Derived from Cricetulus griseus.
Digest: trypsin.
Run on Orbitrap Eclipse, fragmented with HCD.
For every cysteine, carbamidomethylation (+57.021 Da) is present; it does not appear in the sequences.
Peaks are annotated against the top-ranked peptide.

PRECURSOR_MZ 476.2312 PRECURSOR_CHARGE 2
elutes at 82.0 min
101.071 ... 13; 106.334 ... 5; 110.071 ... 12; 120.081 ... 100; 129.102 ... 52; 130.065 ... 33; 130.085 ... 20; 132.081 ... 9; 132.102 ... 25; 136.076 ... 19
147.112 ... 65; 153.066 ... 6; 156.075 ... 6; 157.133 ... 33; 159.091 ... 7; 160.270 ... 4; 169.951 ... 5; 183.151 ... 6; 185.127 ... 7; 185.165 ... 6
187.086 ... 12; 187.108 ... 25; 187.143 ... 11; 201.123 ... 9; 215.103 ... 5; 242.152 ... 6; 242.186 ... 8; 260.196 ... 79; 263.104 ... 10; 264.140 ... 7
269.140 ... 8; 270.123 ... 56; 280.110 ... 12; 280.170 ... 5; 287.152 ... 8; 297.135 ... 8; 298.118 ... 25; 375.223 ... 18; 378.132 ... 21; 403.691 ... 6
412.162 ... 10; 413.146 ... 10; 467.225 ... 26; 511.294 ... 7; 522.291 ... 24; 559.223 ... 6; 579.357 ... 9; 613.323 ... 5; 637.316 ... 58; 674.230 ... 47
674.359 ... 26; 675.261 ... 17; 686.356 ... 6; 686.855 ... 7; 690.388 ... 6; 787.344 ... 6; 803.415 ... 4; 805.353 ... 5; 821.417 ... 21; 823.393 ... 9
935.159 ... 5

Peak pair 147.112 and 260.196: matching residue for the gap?
Observed difference: 113.084. Matching residue: leucine or isoleucine (L/I). Residue mass: 113.084.

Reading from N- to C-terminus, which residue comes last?
Lysine (K)

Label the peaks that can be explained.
[(147.112, "y1"), (260.196, "y2"), (375.223, "y3"), (522.291, "y4"), (637.316, "y5"), (823.393, "y6"), (805.353, "b6"), (129.102, "y1-18"), (130.085, "y1-17"), (242.186, "y2-18"), (403.691, "y6-17^2"), (297.135, "b2-18"), (298.118, "b2-17"), (412.162, "b3-18"), (413.146, "b3-17"), (559.223, "b4-18"), (787.344, "b6-18"), (101.071, "a1"), (287.152, "a2"), (467.225, "precursor-18^2"), (263.104, "internal DF"), (378.132, "internal DFD"), (120.081, "immonium F"), (159.091, "immonium W")]

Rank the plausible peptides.
QWDFDLK, very strong, 99%

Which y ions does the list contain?
y1, y2, y3, y4, y5 and y6.